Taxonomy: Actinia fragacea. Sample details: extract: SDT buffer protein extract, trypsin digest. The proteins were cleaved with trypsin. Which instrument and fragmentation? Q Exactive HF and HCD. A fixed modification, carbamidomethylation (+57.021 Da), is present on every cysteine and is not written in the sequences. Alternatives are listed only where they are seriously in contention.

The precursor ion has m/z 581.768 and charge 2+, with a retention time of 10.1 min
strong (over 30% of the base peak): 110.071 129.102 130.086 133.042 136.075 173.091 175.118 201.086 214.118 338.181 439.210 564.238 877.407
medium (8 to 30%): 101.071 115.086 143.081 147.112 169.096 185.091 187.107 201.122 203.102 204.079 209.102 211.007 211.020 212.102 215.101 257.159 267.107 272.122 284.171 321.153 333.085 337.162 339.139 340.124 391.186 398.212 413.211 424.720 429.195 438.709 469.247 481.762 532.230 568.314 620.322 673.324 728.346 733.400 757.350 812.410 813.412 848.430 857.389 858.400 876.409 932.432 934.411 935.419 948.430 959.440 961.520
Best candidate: VDGYCVAHNK [98%]
Theoretical neutral mass: 1161.5237 Da | Cleavages seen: 8 of 9
Peak assignments: 110.071 [immonium H]; 129.102 [y1-H2O]; 130.086 [y1-NH3]; 133.042 [immonium C(cam)]; 136.075 [immonium Y]; 147.112 [y1]; 187.107 [a2]; 215.101 [b2]; 272.122 [b3]; 398.212 [y3]; 469.247 [y4]; 532.230 [y9++]; 568.314 [y5]; 728.346 [y6]; 948.430 [y8]